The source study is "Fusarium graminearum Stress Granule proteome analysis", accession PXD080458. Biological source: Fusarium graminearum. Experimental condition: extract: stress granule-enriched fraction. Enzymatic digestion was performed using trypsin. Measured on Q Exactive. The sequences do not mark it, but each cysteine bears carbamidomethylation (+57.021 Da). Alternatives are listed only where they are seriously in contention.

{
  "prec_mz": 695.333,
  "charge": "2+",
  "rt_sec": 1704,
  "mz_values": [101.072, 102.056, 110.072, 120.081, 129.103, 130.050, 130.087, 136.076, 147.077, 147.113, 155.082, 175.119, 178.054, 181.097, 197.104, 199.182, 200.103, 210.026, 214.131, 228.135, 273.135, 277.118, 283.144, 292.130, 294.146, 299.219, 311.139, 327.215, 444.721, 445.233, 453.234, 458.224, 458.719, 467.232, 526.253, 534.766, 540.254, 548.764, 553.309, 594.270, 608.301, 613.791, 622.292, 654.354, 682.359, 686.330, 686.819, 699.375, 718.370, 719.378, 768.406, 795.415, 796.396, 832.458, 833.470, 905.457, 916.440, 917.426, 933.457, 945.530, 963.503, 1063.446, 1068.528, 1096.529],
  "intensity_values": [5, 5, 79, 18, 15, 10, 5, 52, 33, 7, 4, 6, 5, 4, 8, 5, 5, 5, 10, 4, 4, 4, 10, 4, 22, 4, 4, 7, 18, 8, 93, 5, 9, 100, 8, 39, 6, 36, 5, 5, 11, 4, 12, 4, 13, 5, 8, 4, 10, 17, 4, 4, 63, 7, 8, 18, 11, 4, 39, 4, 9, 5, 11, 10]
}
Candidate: GRIPEENHYFQ (confidence 0.99)
PTMs: none | Calculated mass: 1388.6473 Da | Intensity explained: 66% | Bonds covered: 8 of 10 | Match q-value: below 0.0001 | Taxon: Gibberella zeae | Precursor neutral mass: 1388.651 Da | Order taken from the database: G1-R2, P4-E5
Labelled peaks:
- 147.08: y(1)
- 294.15: y(2)
- 594.27: y(4)
- 1063.45: y(8)
- 214.13: b(2)
- 327.22: b(3)
- 553.31: b(5)
- 682.36: b(6)
- 796.40: b(7)
- 933.46: b(8)
- 467.23: b(8)^2
- 1096.53: b(9)
- 548.76: b(9)^2
- 622.29: b(10)^2
- 130.05: y(1)-17
- 277.12: y(2)-17
- 197.10: b(2)-17
- 458.22: b(8)-18^2
- 458.72: b(8)-17^2
- 540.25: b(9)-17^2
- 613.79: b(10)-17^2
- 299.22: a(3)
- 654.35: a(6)
- 768.41: a(7)
- 905.46: a(8)
- 1068.53: a(9)
- 686.33: parent-18^2
- 686.82: parent-17^2
- 283.14: int. YF-28
- 311.14: int. YF
- 101.07: immonium Q
- 102.06: immonium E
- 110.07: immonium H
- 120.08: immonium F
- 136.08: immonium Y